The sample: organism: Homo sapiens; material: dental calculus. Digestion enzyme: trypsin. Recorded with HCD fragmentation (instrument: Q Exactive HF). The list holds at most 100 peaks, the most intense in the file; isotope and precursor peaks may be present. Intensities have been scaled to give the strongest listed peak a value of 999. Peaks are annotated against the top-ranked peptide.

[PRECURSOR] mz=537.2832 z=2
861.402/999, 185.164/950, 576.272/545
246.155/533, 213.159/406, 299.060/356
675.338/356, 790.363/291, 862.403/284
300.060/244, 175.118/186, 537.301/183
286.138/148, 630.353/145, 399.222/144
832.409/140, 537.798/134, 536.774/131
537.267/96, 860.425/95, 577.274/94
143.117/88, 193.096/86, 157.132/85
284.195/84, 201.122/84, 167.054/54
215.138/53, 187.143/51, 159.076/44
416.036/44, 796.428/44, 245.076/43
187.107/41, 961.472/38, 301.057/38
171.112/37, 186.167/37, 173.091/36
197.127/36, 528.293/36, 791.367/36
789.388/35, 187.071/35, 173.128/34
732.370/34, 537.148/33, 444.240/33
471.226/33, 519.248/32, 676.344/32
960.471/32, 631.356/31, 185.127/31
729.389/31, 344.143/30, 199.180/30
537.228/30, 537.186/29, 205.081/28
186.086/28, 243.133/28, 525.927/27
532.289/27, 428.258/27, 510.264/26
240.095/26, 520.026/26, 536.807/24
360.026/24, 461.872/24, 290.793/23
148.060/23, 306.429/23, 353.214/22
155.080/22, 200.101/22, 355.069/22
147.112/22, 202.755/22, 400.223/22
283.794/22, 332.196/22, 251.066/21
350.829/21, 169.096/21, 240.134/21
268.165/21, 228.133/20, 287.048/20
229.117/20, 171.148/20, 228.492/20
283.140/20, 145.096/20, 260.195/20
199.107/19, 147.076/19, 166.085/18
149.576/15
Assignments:
175.118 → y1 +R
246.155 → y2 +A
519.248 → y5 +GTN(deam)
576.272 → y6 +G
675.338 → y7 +V
790.363 → y8 +D
861.402 → y9 +A
960.471 → y10 +V
213.159 → b2 +LV
284.195 → b3 +A
399.222 → b4 +D
185.164 → a2
143.117 → internal VA-CO
159.076 → internal GT
171.112 → internal VA
187.071 → internal AD
286.138 → internal VAD
186.167 → a2 iso1
400.223 → b4 iso1
577.274 → y6 iso1
676.344 → y7 iso1
791.367 → y8 iso1
862.403 → y9 iso1
961.472 → y10 iso1
Ranking:
  LVADVGGTN(deam)AR: firm, 99%
Mods: deamidation on N9 | Matched intensity: 60% | Bonds covered: 8 of 10 | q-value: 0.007 | Order taken from the database: G7-N9